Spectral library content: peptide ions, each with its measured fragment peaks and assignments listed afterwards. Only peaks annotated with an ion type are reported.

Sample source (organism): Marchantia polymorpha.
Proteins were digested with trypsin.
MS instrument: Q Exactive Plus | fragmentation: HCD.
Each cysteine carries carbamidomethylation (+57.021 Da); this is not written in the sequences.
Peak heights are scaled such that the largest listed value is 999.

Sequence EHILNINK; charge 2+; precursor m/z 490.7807
102.055,98 "a1"
110.072,340 "imm H"
129.102,939 "y1-H2O"
130.086,245 "y1-NH3"
147.112,416 "y1"
200.139,49 "internal-LN-CO"
223.156,45 "internal-HI-CO"
228.134,170 "internal-LN"
239.114,99 "a2"
244.130,118 "y2-NH3"
249.098,999 "b2-H2O"
251.151,82 "internal-HI"
261.155,387 "y2"
267.108,763 "b2"
341.217,226 "internal-ILN"
362.181,316 "b3-H2O"
374.240,151 "y3"
380.192,398 "b3"
426.260,207 "y7++"
475.270,72 "b4-H2O"
481.774,279 "precursor-H2O++"
488.282,186 "y4"
493.281,55 "b4"
589.311,190 "b5-H2O"
601.366,350 "y5"
607.319,147 "b5"
702.393,70 "b6-H2O"
714.451,412 "y6"
720.402,88 "b6"
Reliability: firm

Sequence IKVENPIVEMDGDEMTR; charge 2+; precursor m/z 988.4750
175.119,107 "y1"
183.149,36 "internal-PI-CO"
211.144,34 "internal-PI"
229.117,52 "internal-VE"
242.186,332 "b2"
276.166,28 "y2"
323.243,77 "b3-H2O"
325.186,29 "internal-NPI"
339.202,42 "internal-KVE-H2O"
341.254,227 "b3"
343.161,85 "internal-VEN"
357.212,56 "internal-KVE"
407.206,65 "y3"
452.285,30 "b4-H2O"
454.229,101 "internal-ENPI"
470.296,212 "b4"
536.249,234 "y4"
567.312,173 "b5-NH3"
584.338,240 "b5"
664.365,29 "b6-NH3"
681.393,42 "b6"
696.808,65 "y12++"
708.296,356 "y6"
777.448,31 "b7-NH3"
794.475,102 "b7"
823.323,92 "y7"
893.546,104 "b8"
931.933,135 "y16++"
954.365,184 "y8"
979.473,124 "precursor-H2O++"
979.968,186 "precursor-NH3++"
1022.586,50 "b9"
1065.387,30 "y9-H2O"
1083.405,376 "y9"
1182.474,329 "y10"
1268.655,84 "b11"
1295.559,103 "y11"
1392.611,999 "y12"
1440.699,36 "b13"
1506.653,285 "y13"
1635.699,237 "y14"
1734.764,218 "y15"
Reliability: firm

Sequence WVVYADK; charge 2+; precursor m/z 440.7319
129.102,570 "y1-H2O"
130.086,320 "y1-NH3"
136.075,412 "imm Y"
147.112,611 "y1"
159.091,873 "imm W"
199.143,75 "internal-VV"
235.143,170 "internal-VY-CO"
244.128,100 "y2-H2O"
258.159,999 "a2"
262.139,390 "y2"
263.139,213 "internal-VY"
286.154,216 "b2"
333.176,519 "y3"
350.134,162 "internal-YAD"
362.207,87 "internal-VVY"
432.217,270 "precursor-NH3++"
449.202,81 "internal-VYAD"
496.239,556 "y4"
595.306,931 "y5"
694.376,561 "y6"
Reliability: firm